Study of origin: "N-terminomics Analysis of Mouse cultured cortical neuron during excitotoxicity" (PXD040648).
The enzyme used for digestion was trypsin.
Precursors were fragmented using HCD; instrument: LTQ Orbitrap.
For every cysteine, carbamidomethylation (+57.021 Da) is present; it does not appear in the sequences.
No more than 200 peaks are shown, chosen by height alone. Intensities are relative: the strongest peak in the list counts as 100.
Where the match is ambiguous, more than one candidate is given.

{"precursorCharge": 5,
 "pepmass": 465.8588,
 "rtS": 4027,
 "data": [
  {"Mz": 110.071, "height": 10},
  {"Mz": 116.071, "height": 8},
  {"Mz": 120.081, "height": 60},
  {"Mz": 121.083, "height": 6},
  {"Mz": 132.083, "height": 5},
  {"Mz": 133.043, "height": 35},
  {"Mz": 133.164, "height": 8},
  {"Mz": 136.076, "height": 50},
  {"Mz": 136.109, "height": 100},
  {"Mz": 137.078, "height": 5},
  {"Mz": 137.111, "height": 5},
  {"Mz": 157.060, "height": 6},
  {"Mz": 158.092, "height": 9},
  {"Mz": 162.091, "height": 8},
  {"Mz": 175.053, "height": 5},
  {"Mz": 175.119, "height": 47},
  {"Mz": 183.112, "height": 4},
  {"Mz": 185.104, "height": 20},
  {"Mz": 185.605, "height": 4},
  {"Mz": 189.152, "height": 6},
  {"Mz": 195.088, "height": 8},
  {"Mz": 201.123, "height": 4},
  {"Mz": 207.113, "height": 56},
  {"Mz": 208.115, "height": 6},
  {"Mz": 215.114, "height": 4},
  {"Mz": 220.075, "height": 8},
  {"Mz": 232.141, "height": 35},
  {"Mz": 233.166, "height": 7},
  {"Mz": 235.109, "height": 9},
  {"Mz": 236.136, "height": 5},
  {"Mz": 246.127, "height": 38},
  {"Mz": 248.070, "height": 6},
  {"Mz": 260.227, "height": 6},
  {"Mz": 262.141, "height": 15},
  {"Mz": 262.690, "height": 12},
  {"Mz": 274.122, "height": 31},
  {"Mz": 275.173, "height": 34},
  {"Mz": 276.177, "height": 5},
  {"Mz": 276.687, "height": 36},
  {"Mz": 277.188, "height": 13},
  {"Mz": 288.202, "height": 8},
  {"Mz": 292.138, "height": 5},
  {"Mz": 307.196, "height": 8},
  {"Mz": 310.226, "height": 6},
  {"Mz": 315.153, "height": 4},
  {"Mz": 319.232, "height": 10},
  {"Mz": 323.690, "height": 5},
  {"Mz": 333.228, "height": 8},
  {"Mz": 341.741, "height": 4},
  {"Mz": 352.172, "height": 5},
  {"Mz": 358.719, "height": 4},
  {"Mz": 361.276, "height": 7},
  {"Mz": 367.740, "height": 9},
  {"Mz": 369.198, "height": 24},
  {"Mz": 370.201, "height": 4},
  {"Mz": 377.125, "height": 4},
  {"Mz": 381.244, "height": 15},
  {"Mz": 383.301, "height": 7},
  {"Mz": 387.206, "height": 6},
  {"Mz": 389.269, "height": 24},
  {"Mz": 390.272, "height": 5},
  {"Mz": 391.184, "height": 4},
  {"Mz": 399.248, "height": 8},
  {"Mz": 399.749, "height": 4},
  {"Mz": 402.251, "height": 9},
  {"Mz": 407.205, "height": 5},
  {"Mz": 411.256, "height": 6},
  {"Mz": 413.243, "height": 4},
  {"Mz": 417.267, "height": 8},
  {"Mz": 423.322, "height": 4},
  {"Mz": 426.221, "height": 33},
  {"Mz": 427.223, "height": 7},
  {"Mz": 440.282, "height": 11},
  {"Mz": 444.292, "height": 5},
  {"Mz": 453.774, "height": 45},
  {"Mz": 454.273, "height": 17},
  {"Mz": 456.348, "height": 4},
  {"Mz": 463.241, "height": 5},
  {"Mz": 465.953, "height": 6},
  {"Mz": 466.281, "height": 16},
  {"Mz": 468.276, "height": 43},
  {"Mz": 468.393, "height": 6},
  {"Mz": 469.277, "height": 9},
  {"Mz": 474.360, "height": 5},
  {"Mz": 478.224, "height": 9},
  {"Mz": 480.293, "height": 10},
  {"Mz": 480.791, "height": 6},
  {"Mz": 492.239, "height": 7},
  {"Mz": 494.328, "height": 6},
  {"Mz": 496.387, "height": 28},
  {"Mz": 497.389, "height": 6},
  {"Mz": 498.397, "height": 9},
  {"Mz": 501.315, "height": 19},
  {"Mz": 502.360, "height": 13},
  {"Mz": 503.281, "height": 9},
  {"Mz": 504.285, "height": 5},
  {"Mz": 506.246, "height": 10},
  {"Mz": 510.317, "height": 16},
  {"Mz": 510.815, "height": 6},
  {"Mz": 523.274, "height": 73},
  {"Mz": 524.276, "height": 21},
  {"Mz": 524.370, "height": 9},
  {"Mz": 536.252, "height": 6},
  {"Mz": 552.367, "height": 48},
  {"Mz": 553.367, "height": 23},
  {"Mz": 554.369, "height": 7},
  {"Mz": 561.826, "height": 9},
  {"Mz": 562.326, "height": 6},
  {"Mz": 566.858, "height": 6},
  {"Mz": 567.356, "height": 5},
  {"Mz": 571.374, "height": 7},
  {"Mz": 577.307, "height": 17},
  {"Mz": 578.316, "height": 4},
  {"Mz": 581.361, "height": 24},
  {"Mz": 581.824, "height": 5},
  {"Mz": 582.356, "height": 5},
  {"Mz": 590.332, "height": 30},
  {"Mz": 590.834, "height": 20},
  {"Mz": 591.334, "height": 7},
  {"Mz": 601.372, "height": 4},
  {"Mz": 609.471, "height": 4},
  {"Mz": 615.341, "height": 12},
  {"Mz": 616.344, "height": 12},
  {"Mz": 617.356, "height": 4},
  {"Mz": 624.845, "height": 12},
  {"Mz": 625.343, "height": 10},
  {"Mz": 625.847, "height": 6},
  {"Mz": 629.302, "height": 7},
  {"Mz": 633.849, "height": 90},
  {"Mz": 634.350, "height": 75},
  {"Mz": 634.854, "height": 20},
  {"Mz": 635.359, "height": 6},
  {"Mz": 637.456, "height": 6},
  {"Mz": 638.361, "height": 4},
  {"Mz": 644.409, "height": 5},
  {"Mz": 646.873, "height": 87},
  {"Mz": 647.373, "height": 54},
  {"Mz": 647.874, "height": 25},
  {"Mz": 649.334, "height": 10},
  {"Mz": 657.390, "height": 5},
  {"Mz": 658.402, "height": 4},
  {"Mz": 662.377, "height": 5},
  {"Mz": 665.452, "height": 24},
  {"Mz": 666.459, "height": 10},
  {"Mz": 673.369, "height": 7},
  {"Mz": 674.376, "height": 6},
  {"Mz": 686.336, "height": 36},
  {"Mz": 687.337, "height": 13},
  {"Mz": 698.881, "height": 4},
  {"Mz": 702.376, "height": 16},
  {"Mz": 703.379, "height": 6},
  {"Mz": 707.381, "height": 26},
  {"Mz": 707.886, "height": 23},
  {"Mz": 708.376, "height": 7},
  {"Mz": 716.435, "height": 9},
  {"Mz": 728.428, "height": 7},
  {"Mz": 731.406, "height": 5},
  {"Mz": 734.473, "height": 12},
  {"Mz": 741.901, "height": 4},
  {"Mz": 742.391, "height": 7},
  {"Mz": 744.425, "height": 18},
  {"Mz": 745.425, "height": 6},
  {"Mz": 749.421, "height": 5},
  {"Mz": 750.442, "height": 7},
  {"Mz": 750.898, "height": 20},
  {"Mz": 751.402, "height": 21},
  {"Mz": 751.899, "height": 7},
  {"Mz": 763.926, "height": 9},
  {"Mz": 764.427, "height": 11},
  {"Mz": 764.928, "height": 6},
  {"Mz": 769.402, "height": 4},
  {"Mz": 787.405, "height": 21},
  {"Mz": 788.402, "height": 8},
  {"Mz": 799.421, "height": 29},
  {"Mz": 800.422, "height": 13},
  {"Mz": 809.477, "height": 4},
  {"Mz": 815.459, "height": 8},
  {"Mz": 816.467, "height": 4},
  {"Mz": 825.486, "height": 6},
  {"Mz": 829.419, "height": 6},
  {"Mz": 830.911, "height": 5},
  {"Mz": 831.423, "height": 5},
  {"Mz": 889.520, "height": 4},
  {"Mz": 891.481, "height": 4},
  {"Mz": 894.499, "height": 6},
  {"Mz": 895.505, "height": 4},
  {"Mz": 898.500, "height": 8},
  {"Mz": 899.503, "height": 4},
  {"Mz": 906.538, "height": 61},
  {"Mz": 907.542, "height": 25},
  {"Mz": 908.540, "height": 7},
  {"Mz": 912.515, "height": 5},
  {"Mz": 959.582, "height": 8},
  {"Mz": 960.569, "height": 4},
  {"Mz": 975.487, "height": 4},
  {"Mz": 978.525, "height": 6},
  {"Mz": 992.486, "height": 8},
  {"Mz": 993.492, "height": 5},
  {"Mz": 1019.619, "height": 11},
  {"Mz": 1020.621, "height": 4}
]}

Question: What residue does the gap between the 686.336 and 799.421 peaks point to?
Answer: Delta = 113.085; match: leucine or isoleucine (L/I) (residue mass 113.084).

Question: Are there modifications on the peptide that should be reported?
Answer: Yes, as follows: a deuterated dimethyl label on the N-terminus, a deuterated dimethyl label on K2 and a deuterated dimethyl label on K12.

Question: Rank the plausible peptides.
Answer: [Dimethyl:2H(4)]-MK[Dimethyl:2H(4)]VELCSFSGYK[Dimethyl:2H(4)]IYPGHGR
Est. probability: 90%

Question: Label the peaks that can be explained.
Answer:
imm(H)	110.07
imm(F)	120.08
imm(F) M+1	121.08
imm(C(cam))	133.04
imm(Y)	136.08
a1	136.11
imm(Y) M+1	137.08
a1 M+1	137.11
y1-NH3	158.09
y1	175.12
y3++	185.10
y3++ M+1	185.61
internal GH	195.09
internal SF-CO	207.11
internal SF-CO M+1	208.12
y2-NH3	215.11
internal CS-CO	220.08
y2	232.14
internal SF	235.11
internal LC-CO	246.13
internal CS	248.07
internal K[Dimethyl:2H(4)]V	260.23
y5++	262.14
internal LC	274.12
b4++	276.69
b4++ M+1	277.19
internal PGH	292.14
b5++	333.23
y3-NH3	352.17
y3	369.20
y3 M+1	370.20
internal GYK[Dimethyl:2H(4)]	381.24
internal K[Dimethyl:2H(4)]VE	389.27
internal K[Dimethyl:2H(4)]VE M+1	390.27
b6++	413.24
b3	423.32
y4	426.22
y4 M+1	427.22
internal SGYK[Dimethyl:2H(4)]	468.28
internal SGYK[Dimethyl:2H(4)] M+1	469.28
y8++	480.29
y8++ M+1	480.79
internal GYK[Dimethyl:2H(4)]I	494.33
y5-NH3	506.25
y5	523.27
y5 M+1	524.28
a4	524.37
b4	552.37
b4 M+1	553.37
b4 M+2	554.37
y9++	561.83
y9++ M+1	562.33
y10-NH3++	581.82
y10++	590.33
y10++ M+1	590.83
y10++ M+2	591.33
y11-H2O++	624.85
y11-H2O++ M+1	625.34
y11-H2O++ M+2	625.85
y11++	633.85
y11++ M+1	634.35
y11++ M+2	634.85
y11++ M+3	635.36
a5	637.46
b5	665.45
b5 M+1	666.46
y6	686.34
y6 M+1	687.34
y12++	707.38
y12++ M+1	707.89
y13-H2O++	741.90
y13-NH3++	742.39
y13++	750.90
y13++ M+1	751.40
y13++ M+2	751.90
b12++	763.93
b12++ M+1	764.43
b12++ M+2	764.93
y7	799.42
y7 M+1	800.42
b6	825.49
y14++	830.91
b7-H2O	894.50
b7-H2O M+1	895.51
b7	912.52
y8	959.58

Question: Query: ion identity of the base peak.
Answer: It is a1 at m/z 136.109: the first residue (M), charge 1+, minus CO.

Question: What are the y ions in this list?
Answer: y1, y2, y3, y4, y5, y6, y7, y8, y9, y10, y11, y12, y13 and y14.

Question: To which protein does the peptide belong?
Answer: Large ribosomal subunit protein eL24 (Rpl24, Q8BP67), residues 1 to 19.

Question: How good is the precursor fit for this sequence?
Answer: The theoretical value, m/z 465.8585, yields a relative error of +0.6 ppm.